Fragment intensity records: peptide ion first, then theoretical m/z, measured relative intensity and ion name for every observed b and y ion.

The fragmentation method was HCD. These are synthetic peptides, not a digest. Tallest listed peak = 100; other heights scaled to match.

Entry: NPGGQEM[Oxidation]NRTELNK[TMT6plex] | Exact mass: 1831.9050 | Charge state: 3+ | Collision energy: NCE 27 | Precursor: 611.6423
            peak_mz  Relative intensity          Annotation
            212.103                  42                  b2
            269.124                  12                  b3
            302.205                  17                y3^2
            326.146                   8                  b4
            376.276                  21                  y1
            490.319                  42                  y2
            603.403                  42                  y3
            615.762                  21               b11^2
            625.840                  33                y8^2
            672.304                  12               b12^2
            690.361                  75                y9^2
            754.390                  25               y10^2
            782.901                  96               y11^2
            811.412                 100               y12^2
            859.938                  12               y13^2

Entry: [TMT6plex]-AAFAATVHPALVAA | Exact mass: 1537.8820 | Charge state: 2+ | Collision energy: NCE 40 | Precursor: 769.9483
            peak_mz  Relative intensity          Annotation
            161.092                   4                  y2
            301.207                  17                  b1
            372.244                  19                  b2
            499.785                  59                b8^2
            519.313                  30                  b3
            541.334                   3                  y6
            548.311                  19                b9^2
            583.830                  29               b10^2
            584.330                  14               y12^2
            590.350                  42                  b4
            640.372                   5               b11^2
            661.387                  60                  b5
            762.435                 100                  b6
            861.503                  62                  b7
            998.562                   8                  b8

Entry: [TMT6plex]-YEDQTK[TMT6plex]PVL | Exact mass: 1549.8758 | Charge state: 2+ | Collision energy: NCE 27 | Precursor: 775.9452
            peak_mz  Relative intensity          Annotation
            328.223                  10                  y3
            393.234                  11                  b1
            522.276                   9                  b2
            612.337                 100                b6^2
            637.303                  50                  b3
            660.864                   5                b7^2
            685.481                   6                  y4
            710.398                  79                b8^2
            765.362                   5                  b4
            786.529                   5                  y5
            866.409                   4                  b5
            914.587                  26                  y6
           1029.614                   6                  y7
           1158.657                   5                  y8
           1223.667                   6                  b6

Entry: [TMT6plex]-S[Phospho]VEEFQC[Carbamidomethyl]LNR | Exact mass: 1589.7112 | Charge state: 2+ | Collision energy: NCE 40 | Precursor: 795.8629
            peak_mz  Relative intensity          Annotation
            175.119                 100                  y1
            397.169                  26                  b1
            402.246                  14                  y3
            562.277                  19                  y4
            625.280                  15                  b3
            690.335                  14                  y5
            754.322                  21                  b4
            837.404                  44                  y6
            901.391                   7                  b5
            966.446                  21                  y7
           1095.489                  21                  y8

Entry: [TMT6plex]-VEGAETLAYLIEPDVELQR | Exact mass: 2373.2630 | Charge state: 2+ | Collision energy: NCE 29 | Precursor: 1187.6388
            peak_mz  Relative intensity          Annotation
            175.119                  17                  y1
            303.178                   5                  y2
            329.239                  38                  b1
            416.262                  20                  y3
            458.281                  42                  b2
            515.303                  12                  b3
            545.304                   7                  y4
            586.340                  21                  b4
            644.373                  76                  y5
            715.382                  37                  b5
            759.400                   3                  y6
            816.430                  33                  b6
            856.452                 100                  y7
            929.514                  44                  b7
            985.495                  43                  y8
           1000.551                  63                  b8
           1098.579                  34                  y9
           1163.615                  46                  b9
           1211.663                  33                 y10
           1276.699                  42                 b10
           1374.726                  33                 y11
           1389.783                  35                 b11
           1445.763                  33                 y12
           1518.825                  48                 b12
           1558.848                  14                 y13
           1615.878                   1                 b13
           1659.895                  17                 y14
           1730.905                  13                 b14
           1788.938                   8                 y15
           1829.973                   2                 b15
           1859.975                   3                 y16
           1916.996                  14                 y17

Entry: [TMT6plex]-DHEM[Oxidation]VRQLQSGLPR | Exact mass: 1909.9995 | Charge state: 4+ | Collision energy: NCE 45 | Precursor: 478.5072
            peak_mz  Relative intensity          Annotation
            136.589                   2                y2^2
            175.119                  46                  y1
            241.632                  31                b2^2
            272.172                  53                  y2
            306.153                  26                b3^2
            338.506                   3                b6^3
            345.197                 100                  b1
            379.671                  13                b4^2
            381.192                   2                b7^3
            385.256                   6                  y3
            429.205                   2                b5^2
            442.277                  29                  y4
            482.256                  58                  b2
            507.255                  11                b6^2
            527.809                   3                y9^2
            529.309                  45                  y5
            571.285                   4                b7^2
            577.344                   5               y10^2
            611.299                  15                  b3
            627.827                   2                b8^2
            657.368                  10                  y6
            758.334                   2                  b4
            770.452                   5                  y7
            898.510                   5                  y8